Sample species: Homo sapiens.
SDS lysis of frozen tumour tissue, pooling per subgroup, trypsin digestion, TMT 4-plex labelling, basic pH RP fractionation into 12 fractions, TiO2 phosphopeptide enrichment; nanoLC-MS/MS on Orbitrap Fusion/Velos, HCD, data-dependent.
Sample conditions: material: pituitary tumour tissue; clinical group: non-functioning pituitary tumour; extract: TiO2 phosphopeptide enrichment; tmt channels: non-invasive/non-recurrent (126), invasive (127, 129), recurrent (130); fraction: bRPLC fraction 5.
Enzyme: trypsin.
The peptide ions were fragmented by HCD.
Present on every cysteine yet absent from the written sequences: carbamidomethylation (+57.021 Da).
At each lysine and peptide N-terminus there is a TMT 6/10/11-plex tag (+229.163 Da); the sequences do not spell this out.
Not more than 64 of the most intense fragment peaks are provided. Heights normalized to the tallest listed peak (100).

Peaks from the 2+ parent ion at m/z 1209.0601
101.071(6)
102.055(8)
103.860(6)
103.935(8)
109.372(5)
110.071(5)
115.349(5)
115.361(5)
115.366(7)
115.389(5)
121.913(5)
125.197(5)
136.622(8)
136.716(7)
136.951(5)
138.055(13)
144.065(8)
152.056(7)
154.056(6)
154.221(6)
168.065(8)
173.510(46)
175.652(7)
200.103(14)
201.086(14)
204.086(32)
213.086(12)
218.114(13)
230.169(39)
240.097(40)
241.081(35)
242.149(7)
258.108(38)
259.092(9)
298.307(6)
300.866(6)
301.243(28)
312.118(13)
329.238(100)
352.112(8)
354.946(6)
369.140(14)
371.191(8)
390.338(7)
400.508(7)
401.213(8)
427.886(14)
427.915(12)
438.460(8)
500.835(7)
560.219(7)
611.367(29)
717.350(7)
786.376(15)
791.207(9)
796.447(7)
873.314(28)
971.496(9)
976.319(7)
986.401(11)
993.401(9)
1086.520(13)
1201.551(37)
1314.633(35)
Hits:
#1 VPGQGSSEDDLQEEEQIEQA (90%)
Formula: C96[13C]4H158N25[15N]O43 | Monoisotopic mass: 2416.1081 Da | Species: Homo sapiens | Order not fixed by the main ion series: P2-Q4, G5-E8, Q12-E14, E15-E18, Q19-A20
Annotated peaks: b1 329.24, cleaved tag 230.17, b10 1201.55, b11 1314.63, b4 611.37, a1 301.24, y2-18 200.10, y2-17 201.09, b9 1086.52, y2 218.11, b8 971.50, int(LQE) 371.19, Imm-E 102.06, y6 717.35, Imm-Q 101.07